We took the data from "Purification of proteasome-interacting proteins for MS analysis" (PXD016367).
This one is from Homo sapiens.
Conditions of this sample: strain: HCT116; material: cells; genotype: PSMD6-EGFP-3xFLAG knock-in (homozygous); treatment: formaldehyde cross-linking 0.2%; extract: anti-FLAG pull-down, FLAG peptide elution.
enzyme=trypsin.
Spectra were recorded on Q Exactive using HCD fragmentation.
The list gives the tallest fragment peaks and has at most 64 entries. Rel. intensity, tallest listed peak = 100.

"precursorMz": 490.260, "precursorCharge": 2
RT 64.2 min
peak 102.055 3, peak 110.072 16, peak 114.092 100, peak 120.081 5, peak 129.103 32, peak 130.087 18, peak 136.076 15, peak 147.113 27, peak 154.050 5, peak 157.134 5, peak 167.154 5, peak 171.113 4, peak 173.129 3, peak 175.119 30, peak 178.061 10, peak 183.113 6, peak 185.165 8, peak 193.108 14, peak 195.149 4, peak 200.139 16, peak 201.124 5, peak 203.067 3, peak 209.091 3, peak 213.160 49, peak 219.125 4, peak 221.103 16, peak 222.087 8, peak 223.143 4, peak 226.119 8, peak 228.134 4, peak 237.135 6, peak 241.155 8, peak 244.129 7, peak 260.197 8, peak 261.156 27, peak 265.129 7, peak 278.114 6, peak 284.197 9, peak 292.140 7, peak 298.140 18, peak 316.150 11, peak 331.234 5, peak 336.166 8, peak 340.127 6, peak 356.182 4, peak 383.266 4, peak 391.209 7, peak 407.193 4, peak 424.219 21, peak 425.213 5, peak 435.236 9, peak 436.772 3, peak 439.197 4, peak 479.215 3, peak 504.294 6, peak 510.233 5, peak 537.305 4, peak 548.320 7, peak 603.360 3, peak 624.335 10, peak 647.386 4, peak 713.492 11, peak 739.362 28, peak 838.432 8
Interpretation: [Acetyl]-VVDSLYNK - probable
Modifications: acetylation on the N-terminus; Formula: C44H70N10O15; Theoretical neutral mass: 978.5022 Da; Bond coverage: 7 of 7; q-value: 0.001; Protein match: 26S proteasome non-ATPase regulatory subunit 11 (PSMD11, O00231); Neutral mass: 978.505 Da; Order taken from the database: none
Matched peaks:
| m/z | ion |
|---|---|
| 114.092 | a1 |
| 129.103 | y1-H2O |
| 130.087 | y1-NH3 |
| 136.076 | imm. Y |
| 147.113 | y1 |
| 173.129 | internal SL-CO |
| 183.113 | internal SL-H2O |
| 201.124 | internal SL |
| 203.067 | internal DS |
| 213.160 | a2 |
| 223.143 | b2-H2O |
| 241.155 | b2 |
| 244.129 | y2-NH3 |
| 261.156 | y2 |
| 278.114 | internal YN |
| 298.140 | internal DSL-H2O |
| 316.150 | internal DSL |
| 356.182 | b3 |
| 407.193 | y3-NH3 |
| 424.219 | y3 |
| 479.215 | internal DSLY |
| 537.305 | y4 |
| 624.335 | y5 |
| 739.362 | y6 |
| 838.432 | y7 |